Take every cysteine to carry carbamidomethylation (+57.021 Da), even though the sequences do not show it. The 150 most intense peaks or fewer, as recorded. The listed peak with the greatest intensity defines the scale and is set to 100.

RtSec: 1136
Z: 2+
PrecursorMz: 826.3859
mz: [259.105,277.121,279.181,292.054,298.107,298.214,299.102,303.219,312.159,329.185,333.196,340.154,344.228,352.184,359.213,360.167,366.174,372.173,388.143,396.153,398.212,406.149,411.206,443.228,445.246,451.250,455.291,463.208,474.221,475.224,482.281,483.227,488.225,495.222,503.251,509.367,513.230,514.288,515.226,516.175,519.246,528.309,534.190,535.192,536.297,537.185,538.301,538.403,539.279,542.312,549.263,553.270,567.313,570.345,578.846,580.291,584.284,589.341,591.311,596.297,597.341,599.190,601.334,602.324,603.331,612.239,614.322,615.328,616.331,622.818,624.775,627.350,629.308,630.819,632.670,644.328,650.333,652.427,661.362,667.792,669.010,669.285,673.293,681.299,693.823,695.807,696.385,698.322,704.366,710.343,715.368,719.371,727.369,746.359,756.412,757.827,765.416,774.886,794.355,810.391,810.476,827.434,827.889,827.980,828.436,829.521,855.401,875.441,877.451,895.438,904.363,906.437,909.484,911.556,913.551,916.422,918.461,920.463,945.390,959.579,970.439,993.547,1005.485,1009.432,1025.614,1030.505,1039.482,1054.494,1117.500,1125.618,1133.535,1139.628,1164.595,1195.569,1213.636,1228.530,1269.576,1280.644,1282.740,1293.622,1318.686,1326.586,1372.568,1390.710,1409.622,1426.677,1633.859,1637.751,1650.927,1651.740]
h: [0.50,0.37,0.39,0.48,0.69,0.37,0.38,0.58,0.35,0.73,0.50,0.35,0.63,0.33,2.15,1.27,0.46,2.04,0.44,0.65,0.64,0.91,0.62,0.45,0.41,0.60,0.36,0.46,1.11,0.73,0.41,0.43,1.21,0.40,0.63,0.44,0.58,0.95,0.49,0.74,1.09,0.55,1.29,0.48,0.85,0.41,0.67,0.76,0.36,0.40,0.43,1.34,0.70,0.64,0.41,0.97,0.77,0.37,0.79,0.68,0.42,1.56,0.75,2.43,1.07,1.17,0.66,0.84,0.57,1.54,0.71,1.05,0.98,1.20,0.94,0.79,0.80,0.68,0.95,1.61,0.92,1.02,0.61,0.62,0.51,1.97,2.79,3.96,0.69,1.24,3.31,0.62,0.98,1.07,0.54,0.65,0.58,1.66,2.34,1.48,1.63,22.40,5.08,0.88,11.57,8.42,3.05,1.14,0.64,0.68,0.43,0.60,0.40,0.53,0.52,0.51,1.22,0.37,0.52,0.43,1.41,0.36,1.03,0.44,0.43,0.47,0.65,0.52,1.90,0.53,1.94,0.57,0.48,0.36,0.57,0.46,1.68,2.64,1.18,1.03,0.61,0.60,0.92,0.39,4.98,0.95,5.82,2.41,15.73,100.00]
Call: [Acetyl]-TVEFEECIKDSPR (prob. 90%)
Molecular formula: C70H110N18O26S; Precursor error: +0.8 ppm; Share of listed intensity explained: 5%; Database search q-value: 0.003; From protein: Arf-GAP with coiled-coil, ANK repeat and PH domain-containing protein (Acap3, Q6NXL5)
Ions assigned: 1409.622 [y11], 602.324 [y5], 372.173 [b3], 1133.535 [y9], 875.441 [y7], 474.221 [y4], 519.246 [b4], 603.331 [y5+i], 475.224 [y4+i]

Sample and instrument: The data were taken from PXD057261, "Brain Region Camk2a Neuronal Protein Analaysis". The sample material stems from Mus musculus. The sample: extract: BONCAT-labelled protein enrichment (DBCO beads). Protein cleavage by trypsin. Instrument = timsTOF Pro.